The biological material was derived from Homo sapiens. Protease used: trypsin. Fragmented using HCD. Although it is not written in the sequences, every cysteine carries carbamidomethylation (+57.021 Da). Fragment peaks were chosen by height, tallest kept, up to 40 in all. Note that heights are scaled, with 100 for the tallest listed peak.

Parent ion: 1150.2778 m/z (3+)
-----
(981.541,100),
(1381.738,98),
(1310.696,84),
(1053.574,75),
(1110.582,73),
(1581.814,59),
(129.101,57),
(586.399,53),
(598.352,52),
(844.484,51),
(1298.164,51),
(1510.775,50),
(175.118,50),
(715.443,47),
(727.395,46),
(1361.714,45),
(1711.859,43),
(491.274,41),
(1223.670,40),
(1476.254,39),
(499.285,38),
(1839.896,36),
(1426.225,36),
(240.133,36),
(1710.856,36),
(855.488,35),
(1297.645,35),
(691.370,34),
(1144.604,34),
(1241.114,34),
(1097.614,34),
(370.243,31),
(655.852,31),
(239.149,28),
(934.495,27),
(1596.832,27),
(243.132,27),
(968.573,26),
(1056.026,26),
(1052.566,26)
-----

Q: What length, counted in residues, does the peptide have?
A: 30 residues long.

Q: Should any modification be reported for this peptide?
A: No reportable modification.

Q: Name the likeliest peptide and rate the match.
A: {"KQLEVEKLELQSALEEAEASLEHEEGKILR": 0.99}

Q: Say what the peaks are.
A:
175.118: y1
239.149: b2-18
240.133: b2-17
243.132: internal-LE
370.243: b3
491.274: y8^2
499.285: b4
586.399: y5
598.352: b5
655.852: y11^2
691.370: y12^2
715.443: y6
727.395: b6
844.484: y7
855.488: b7
934.495: b16^2
968.573: b8
981.541: y8
1056.026: y19^2
1097.614: b9
1110.582: y9
1144.604: prec-17^3
1223.670: y10
1241.114: y22^2
1310.696: y11
1361.714: y24^2
1381.738: y12
1426.225: y25^2
1510.775: y13
1581.814: y14
1596.832: y28^2
1710.856: y15
1711.859: y15 iso1
1839.896: y16

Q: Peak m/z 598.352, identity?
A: Identity of m/z 598.352: b5 - the first 5 residues (KQLEV), charge 1+.

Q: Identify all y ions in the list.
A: y1, y5, y6, y7, y8, y9, y10, y11, y12, y13, y14, y15, y16, y19, y22, y24, y25 and y28.

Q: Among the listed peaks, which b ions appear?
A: b3, b4, b5, b6, b7, b8, b9 and b16.